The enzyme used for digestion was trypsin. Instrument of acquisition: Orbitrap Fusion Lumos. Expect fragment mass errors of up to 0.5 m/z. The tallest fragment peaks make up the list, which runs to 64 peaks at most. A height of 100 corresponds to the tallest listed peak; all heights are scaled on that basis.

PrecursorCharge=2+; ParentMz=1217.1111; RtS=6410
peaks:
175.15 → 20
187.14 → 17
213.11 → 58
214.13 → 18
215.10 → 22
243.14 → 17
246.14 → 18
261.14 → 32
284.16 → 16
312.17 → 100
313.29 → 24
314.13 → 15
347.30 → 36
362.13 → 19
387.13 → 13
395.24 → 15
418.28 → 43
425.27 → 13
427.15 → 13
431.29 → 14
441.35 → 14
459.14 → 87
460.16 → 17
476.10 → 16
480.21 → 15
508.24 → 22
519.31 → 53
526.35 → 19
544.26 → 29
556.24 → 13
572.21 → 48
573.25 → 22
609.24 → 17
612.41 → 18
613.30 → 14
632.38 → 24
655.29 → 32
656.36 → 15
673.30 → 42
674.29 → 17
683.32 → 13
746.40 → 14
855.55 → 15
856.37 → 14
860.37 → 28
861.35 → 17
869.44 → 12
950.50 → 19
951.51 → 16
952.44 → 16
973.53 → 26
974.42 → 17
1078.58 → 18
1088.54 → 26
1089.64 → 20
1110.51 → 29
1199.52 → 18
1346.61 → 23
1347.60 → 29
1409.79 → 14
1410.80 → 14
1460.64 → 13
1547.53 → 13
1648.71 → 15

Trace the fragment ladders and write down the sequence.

For the precursor at m/z 1217.1111 in charge state 2+, the neutral mass is 2432.208 Da.

y series read C-terminus first; origin at water plus a proton (19.018):
y1 175.15: +156.13 = R
y2 246.14: +70.99 = A
y3 347.30: +101.16 = T
y4 418.28: +70.98 = A
y5 519.31: +101.03 = T
y6 632.38: +113.07 = L/I
y7 746.40: +114.02 = N
y8 860.37: +113.97 = N
y9 973.53: +113.16 = L/I
y10 1088.54: +115.01 = D
y12 1346.61: +258.07 = maybe E + E
Remaining mass between the last y ion and MH+: 1086.60 = residues not identified by this step

b ions in order from the N-terminus, measured from a proton (1.007):
b2 215.10: +214.09 = a gap consistent with D + V, or L/I + T
b3 312.17: +97.07 = P
b4 427.15: +114.98 = D
b5 526.35: +99.20 = V
b6 673.30: +146.95 = maybe F, or M(+15.99)
b? 974.42: +301.12 = a gap consistent with D + W
b? 1460.64: +486.22 = residues not identified by this step

Across the two ladders, b 974.42 to the complement of y 1346.61: 113.19 = L/I

Result: <214.09>PDV<146.95><301.12>L<258.07>DLNNLTATAR, incomplete where a mass is shown. Read L as L or I.

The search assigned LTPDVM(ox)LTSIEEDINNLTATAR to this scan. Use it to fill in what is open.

214.09: LT, 214.132 by calculation
146.95: M(ox), 147.035 by calculation
301.12: LTS, 301.164 by calculation
258.07: EE, 258.085 by calculation
Its calculated mass is 2432.210 Da, and the precursor gives 2432.208.

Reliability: secure
Annotated peaks: 175.15 y1+, 187.14 a2+, 215.10 b2+, 246.14 y2+, 284.16 a3+, 312.17 b3+, 347.30 y3+, 418.28 y4+, 427.15 b4+, 508.24 b5-H2O+, 519.31 y5+, 526.35 b5+, 609.24 y11++, 632.38 y6+, 655.29 b6-H2O+, 656.36 b6-H2O+ 13C, 673.30 b6+, 674.29 b6+ 13C, 746.40 y7+, 860.37 y8+, 861.35 y8+ 13C, 869.44 b8-H2O+, 973.53 y9+, 974.42 b9+, 1088.54 y10+, 1089.64 y10+ 13C, 1110.51 y20++, 1346.61 y12+, 1460.64 b13+